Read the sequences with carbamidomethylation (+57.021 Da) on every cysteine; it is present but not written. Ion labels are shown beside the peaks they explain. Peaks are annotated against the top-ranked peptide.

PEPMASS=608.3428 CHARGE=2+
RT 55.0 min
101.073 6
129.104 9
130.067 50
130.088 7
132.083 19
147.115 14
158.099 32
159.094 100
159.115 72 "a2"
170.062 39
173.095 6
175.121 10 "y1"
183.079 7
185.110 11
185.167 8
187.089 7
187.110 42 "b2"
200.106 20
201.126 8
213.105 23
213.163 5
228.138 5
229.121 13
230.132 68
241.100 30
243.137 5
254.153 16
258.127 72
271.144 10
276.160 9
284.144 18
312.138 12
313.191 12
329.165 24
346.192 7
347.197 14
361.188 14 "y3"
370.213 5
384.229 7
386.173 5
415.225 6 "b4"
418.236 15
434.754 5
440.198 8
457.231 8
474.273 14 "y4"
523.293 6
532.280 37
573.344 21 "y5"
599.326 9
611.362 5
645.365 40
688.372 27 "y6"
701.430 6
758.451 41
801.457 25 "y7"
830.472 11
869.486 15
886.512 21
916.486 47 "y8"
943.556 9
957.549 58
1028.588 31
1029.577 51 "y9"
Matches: {"SVIDLDVLGER": 0.99}
Matched intensity: 24%
Bonds covered: 8 of 10
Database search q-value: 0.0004
Source protein: Multifunctional fusion protein (rph, A0A7Z8G3C2)
Position in protein: 100-110
Taxon: Carnobacterium divergens
Measured neutral mass: 1214.671 Da
Order not shown by the fragments: S1-V2, G9-E10

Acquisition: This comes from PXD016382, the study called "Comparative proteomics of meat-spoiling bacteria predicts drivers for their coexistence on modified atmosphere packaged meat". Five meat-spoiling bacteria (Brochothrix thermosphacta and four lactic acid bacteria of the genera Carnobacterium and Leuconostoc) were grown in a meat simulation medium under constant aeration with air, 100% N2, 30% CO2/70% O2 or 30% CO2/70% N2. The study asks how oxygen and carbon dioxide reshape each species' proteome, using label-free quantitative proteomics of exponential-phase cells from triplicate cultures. Sample conditions: material: bacterial cells; medium: meat simulation medium; time: exponential growth phase. Digestion protease: trypsin. Instrument: Q Exactive HF-X (fragmentation by HCD).